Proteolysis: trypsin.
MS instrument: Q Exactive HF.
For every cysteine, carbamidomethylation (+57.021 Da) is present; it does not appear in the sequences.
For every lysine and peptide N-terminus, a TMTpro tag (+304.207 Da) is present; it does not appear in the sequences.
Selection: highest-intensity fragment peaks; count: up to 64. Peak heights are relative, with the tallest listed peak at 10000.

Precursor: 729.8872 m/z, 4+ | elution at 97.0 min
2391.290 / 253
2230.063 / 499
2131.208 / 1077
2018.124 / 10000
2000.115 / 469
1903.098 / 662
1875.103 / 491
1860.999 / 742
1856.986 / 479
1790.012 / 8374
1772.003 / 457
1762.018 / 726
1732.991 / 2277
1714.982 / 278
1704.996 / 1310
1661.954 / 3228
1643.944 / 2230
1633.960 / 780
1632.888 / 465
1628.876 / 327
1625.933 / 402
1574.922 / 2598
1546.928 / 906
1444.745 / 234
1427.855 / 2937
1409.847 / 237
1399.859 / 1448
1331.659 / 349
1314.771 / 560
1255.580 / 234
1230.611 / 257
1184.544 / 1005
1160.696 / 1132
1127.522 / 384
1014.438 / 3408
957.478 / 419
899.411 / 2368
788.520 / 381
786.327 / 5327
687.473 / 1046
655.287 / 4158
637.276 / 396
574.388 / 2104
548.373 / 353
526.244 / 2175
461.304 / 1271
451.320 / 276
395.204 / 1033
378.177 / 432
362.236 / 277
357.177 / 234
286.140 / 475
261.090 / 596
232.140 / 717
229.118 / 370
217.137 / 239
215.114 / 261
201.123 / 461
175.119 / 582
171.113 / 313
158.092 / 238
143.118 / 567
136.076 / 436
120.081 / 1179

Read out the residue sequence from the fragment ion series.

The precursor at m/z 729.8872 with charge 4+ has a neutral mass of 2915.520 Da.

Reading the y ions from the C-terminus, with water plus a proton (19.018) as the start:
y1 175.119: +156.101 = R
y2 232.140: +57.021 = G
y3 395.204: +163.064 = Y
y4 526.244: +131.040 = M
y5 655.287: +129.043 = E
y6 786.327: +131.040 = M
y7 899.411: +113.084 = L/I
y8 1014.438: +115.027 = D
y9 1127.522: +113.084 = L/I
y10 1184.544: +57.022 = G
y11 1255.580: +71.036 = A
y? 2230.063: +974.483 = a gap that this step does not resolve
End of the y ladder to MH+: 686.46 = a gap that this step does not resolve

b series, read from the N-terminus, starting from a proton (1.007):
b1 362.236: +361.229 = G with the terminal +304.21
b2 461.304: +99.068 = V
b3 574.388: +113.084 = L/I
b4 687.473: +113.085 = L/I
b5 788.520: +101.047 = T
b? 1160.696: +372.176 = a mass that would fit W + W
b? 1314.771: +154.075 = a gap that could be G + P
b? 1427.855: +113.084 = L/I
b? 1574.922: +147.067 = F
b? 1661.954: +87.032 = S
b? 1732.991: +71.037 = A
b? 1790.012: +57.021 = G
b? 1903.098: +113.086 = L/I
b? 2018.124: +115.026 = D
b? 2131.208: +113.084 = L/I
b? 2391.290: +260.082 = a gap that could be E + M

So far the sequence reads GVLLT(372.176 Da)(154.075 Da)LFSAGLDLMEMYGR, with masses in place of the unread parts. L stands for leucine or isoleucine, which have the same mass.

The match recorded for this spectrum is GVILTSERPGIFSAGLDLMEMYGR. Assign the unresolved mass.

- SER: calculated 372.176, observed 372.176
- PG: calculated 154.074, observed 154.075
The peptide's calculated mass is 2915.521 Da.

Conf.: high
Annotated peaks: 2018.124 is b17 | 1790.012 is b15 | 786.327 is y6 | 655.287 is y5 | 1014.438 is y8 | 1661.954 is b13 | 1427.855 is b11 | 1574.922 is b12 | 899.411 is y7 | 1732.991 is b14 | 1643.944 is b13-H2O | 526.244 is y4 | 574.388 is b3 | 1399.859 is a11 | 1704.996 is a14 | 461.304 is b2 | 120.081 is F immonium | 1160.696 is b8 | 2131.208 is b18 | 687.473 is b4 | 395.204 is y3 | 1184.544 is y10 | 1546.928 is a12 | 1633.960 is a13 | 1762.018 is a15 | 232.140 is y2 | 1903.098 is b16 | 261.090 is int ME | 175.119 is y1 | 143.118 is int GI-CO | 1314.771 is b10 | 2230.063 is y20 | 1875.103 is a16 | 286.140 is int GLD | 2000.115 is b17-H2O | 201.123 is int LD-CO | 1772.003 is b15-H2O | 136.076 is Y immonium | 378.177 is y3-NH3 | 637.276 is y5-H2O | 1127.522 is y9 | 788.520 is b5 | 229.118 is int LD | 171.113 is int GI | 1714.982 is b14-H2O | 362.236 is b1 | 215.114 is y2-NH3 | 2391.290 is b20 | 158.092 is y1-NH3 | 1409.847 is b11-H2O | 357.177 is int AGLD | 1255.580 is y11